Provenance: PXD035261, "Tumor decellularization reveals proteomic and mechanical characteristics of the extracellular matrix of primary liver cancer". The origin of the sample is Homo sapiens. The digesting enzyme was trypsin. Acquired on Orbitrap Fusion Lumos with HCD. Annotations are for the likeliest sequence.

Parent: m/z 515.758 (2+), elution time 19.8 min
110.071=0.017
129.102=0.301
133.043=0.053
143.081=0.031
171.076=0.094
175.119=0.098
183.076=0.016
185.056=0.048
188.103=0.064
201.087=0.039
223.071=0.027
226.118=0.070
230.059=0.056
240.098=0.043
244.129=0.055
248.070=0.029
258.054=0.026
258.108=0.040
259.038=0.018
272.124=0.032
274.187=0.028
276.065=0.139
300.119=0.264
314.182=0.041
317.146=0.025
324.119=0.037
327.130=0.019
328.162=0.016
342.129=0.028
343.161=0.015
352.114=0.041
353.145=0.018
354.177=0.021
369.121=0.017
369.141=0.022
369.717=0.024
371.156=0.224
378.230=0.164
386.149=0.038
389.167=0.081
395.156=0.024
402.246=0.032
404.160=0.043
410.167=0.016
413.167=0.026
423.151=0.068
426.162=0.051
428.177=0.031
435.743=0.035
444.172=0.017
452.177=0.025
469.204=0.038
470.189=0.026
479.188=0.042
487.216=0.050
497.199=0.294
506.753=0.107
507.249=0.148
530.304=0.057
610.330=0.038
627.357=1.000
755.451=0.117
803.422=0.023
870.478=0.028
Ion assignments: 175.12 y1 +R, 274.19 y2 +V, 402.25 y3 +Q, 530.30 y4 +Q, 627.36 y5 +P, 314.18 y5²⁺, 755.45 y6 +K, 378.23 y6²⁺, 870.48 y7 +D, 435.74 y7²⁺, 276.07 b2 +C(+57.02)D, 404.16 b3 +K, 610.33 y5-NH3, 369.72 y6-NH3²⁺, 258.05 b2-H2O, 386.15 b3-H2O, 133.04 a1, 248.07 a2, 506.75 prec-H2O²⁺, 507.25 prec-NH3²⁺, 226.12 internal-PQ, 244.13 internal-DK, 354.18 internal-PQQ
Hits:
#1 C(+57.02)DKPQQVR - very high, 99%
Modified residues: carbamidomethylation on C1 | Share of listed intensity explained: 50% | Bond coverage: 7 of 7 | Taxon: Homo sapiens | Measured neutral mass: 1029.501 Da | Cleavage: one end was not made by the enzyme